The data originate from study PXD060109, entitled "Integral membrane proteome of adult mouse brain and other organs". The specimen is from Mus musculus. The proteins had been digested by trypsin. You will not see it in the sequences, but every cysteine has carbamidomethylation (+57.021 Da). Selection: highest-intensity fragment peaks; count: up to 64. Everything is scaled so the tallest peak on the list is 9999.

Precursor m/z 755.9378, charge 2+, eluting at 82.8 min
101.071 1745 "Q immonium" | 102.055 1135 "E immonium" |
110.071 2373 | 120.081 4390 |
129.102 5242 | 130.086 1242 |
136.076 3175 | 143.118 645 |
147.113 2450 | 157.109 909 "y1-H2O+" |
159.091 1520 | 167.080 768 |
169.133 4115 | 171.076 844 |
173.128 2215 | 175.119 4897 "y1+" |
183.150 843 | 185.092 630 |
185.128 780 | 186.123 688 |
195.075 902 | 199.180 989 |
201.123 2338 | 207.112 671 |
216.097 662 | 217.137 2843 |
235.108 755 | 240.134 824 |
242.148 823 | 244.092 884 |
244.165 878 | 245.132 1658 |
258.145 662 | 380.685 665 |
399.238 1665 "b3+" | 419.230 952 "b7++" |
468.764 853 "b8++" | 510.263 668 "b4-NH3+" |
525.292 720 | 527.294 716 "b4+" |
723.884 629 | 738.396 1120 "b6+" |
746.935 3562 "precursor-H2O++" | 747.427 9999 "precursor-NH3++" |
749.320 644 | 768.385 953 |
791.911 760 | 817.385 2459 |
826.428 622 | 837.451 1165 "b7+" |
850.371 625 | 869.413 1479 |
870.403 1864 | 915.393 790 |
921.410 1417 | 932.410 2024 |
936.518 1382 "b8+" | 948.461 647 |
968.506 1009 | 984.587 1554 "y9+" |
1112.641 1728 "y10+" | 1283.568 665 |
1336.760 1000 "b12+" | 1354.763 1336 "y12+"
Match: RLEQPNVVISLSR, probability 99%
Elemental formula: C65H115N21O20
Calculated mass: 1509.8627 Da
Mass error: -1.1 ppm
Bond coverage: 7 of 12
Precursor neutral mass: 1509.861 Da
Residues the ladder does not order: L2-E3, P5-N6, I9-S12